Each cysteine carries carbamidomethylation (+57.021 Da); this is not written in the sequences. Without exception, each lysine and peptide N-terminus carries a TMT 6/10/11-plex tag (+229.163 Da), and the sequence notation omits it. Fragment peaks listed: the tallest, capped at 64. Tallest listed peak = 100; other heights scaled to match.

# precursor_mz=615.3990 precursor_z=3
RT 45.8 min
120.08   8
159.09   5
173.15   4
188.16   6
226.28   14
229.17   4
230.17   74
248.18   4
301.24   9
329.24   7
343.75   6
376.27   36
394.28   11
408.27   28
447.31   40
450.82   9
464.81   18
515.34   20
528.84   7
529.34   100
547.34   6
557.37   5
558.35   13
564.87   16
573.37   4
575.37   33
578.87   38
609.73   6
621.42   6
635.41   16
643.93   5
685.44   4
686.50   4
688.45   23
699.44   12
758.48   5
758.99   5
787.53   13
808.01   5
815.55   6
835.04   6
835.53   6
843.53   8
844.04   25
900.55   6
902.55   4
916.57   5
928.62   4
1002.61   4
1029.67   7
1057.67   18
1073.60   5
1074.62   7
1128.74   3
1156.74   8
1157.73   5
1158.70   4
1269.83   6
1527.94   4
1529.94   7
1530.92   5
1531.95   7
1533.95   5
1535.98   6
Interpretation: VKELEVLQAK [almost certain]
Modifications: only the fixed ones; Formula: C76[13C]12H153N16[15N]3O22; Theoretical neutral mass: 1843.1751 Da; Matched intensity: 70%; Bond coverage: 9 of 9; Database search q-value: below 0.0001; Precursor neutral mass: 1843.175 Da
Annotated peaks:
120.08   8 = ?
159.09   5 = ?
173.15   4 = ?
188.16   6 = ?
226.28   14 = ?
229.17   4 = ?
230.17   74 = intact tag
248.18   4 = ?
301.24   9 = a1
329.24   7 = b1
343.75   6 = b2^2
376.27   36 = y1
394.28   11 = ?
408.27   28 = b3^2
447.31   40 = y2
450.82   9 = ?
464.81   18 = b4^2
515.34   20 = y7^2
528.84   7 = ?
529.34   100 = b5^2
547.34   6 = ?
557.37   5 = ?
558.35   13 = y3-17
564.87   16 = ?
573.37   4 = ?
575.37   33 = y3
578.87   38 = b6^2
609.73   6 = parent-17^3
621.42   6 = ?
635.41   16 = b7^2
643.93   5 = ?
685.44   4 = ?
686.50   4 = b2
688.45   23 = y4
699.44   12 = b8^2
758.48   5 = y9^2
758.99   5 = ?
787.53   13 = y5
808.01   5 = ?
815.55   6 = b3
835.04   6 = ?
835.53   6 = ?
843.53   8 = ?
844.04   25 = ?
900.55   6 = ?
902.55   4 = ?
916.57   5 = y6
928.62   4 = b4
1002.61   4 = ?
1029.67   7 = a5
1057.67   18 = b5
1073.60   5 = ?
1074.62   7 = ?
1128.74   3 = a6
1156.74   8 = b6
1157.73   5 = ?
1158.70   4 = y8
1269.83   6 = b7
1527.94   4 = ?
1529.94   7 = ?
1530.92   5 = ?
1531.95   7 = ?
1533.95   5 = ?
1535.98   6 = ?

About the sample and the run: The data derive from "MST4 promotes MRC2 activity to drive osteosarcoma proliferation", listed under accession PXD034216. This sample is of Homo sapiens origin. Cell pellets lysed in SDT buffer, FASP trypsin digestion, TMT 6-plex labelling, high-pH reverse-phase fractionation, nanoLC C18 separation, Orbitrap data-dependent top10 HCD acquisition in positive mode. Sample conditions: strain: SaOS-2; material: osteosarcoma cells; tmt mix: MST4 overexpression and empty vector control, three replicates each. The peptides come from proteins digested with trypsin. Instrument: Orbitrap Fusion, HCD.